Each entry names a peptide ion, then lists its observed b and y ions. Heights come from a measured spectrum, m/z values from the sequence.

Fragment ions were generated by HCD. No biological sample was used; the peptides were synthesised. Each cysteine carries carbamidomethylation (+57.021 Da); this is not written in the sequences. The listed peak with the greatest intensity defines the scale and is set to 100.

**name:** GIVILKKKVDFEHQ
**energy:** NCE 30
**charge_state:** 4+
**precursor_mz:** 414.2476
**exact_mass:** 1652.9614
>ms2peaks
• moz 147.076; y 63; id y1
• moz 171.113; y 37; id b2
• moz 270.181; y 6; id b3
• moz 284.135; y 25; id y2
• moz 376.773; y 7; id b7^2+
• moz 383.265; y 6; id b4
• moz 413.178; y 7; id y3
• moz 424.575; y 10; id y10^3+
• moz 462.270; y 32; id y11^3+
• moz 495.293; y 74; id y12^3+
• moz 515.769; y 23; id y8^2+
• moz 560.246; y 17; id y4
• moz 579.817; y 29; id y9^2+
• moz 624.444; y 36; id b6
• moz 636.359; y 100; id y10^2+
• moz 675.273; y 13; id y5
• moz 692.901; y 25; id y11^2+
• moz 774.342; y 15; id y6
• moz 902.437; y 12; id y7
• moz 1030.532; y 13; id y8

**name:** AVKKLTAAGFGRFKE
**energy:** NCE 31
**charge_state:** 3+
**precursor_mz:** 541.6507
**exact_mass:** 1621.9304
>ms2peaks
• moz 148.060; y 51; id y1
• moz 171.113; y 30; id b2
• moz 276.155; y 5; id y2
• moz 299.208; y 5; id b3
• moz 318.677; y 5; id y5^2+
• moz 356.739; y 8; id b7^2+
• moz 392.211; y 19; id y6^2+
• moz 392.258; y 8; id b8^2+
• moz 420.722; y 32; id y7^2+
• moz 423.224; y 3; id y3
• moz 427.303; y 8; id b4
• moz 456.240; y 32; id y8^2+
• moz 491.759; y 19; id y9^2+
• moz 494.303; y 3; id b10^2+
• moz 540.387; y 11; id b5
• moz 579.325; y 3; id y4
• moz 598.825; y 43; id y11^2+
• moz 600.864; y 5; id b12^2+
• moz 636.346; y 57; id y5
• moz 641.434; y 11; id b6
• moz 662.872; y 97; id y12^2+
• moz 712.472; y 14; id b7
• moz 726.920; y 100; id y13^2+
• moz 738.446; y 22; id b14^2+
• moz 776.454; y 8; id y14^2+
• moz 840.436; y 78; id y7
• moz 911.473; y 35; id y8
• moz 982.510; y 11; id y9
• moz 1083.558; y 8; id y10
• moz 1196.642; y 8; id y11

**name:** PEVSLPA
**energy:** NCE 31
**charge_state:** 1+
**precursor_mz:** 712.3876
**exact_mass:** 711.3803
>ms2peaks
• moz 187.108; y 35; id y2
• moz 227.103; y 100; id b2
• moz 300.192; y 11; id y3
• moz 326.171; y 69; id b3
• moz 413.203; y 56; id b4
• moz 526.287; y 22; id b5

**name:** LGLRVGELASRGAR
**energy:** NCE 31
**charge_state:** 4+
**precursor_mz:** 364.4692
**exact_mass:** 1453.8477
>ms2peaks
• moz 171.113; y 2; id b2
• moz 175.119; y 3; id y1
• moz 303.178; y 2; id y3
• moz 309.178; y 2; id y6^2+
• moz 365.720; y 9; id y7^2+
• moz 391.227; y 1; id y11^3+
• moz 428.921; y 10; id y12^3+
• moz 447.928; y 100; id y13^3+
• moz 458.752; y 7; id y9^2+
• moz 508.286; y 9; id y10^2+
• moz 725.430; y 2; id b7

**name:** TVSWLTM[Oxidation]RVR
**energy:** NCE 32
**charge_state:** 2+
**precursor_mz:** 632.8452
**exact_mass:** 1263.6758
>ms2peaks
• moz 175.119; y 100; id y1
• moz 201.123; y 88; id b2
• moz 274.187; y 15; id y2
• moz 288.155; y 40; id b3
• moz 430.288; y 7; id y3
• moz 474.235; y 8; id b4
• moz 489.271; y 16; id y7^2+
• moz 532.787; y 28; id y8^2+
• moz 582.321; y 11; id y9^2+
• moz 587.319; y 12; id b5
• moz 678.372; y 12; id y5
• moz 791.456; y 6; id y6
• moz 991.503; y 10; id b8
• moz 1064.567; y 12; id y8
• moz 1090.571; y 10; id b9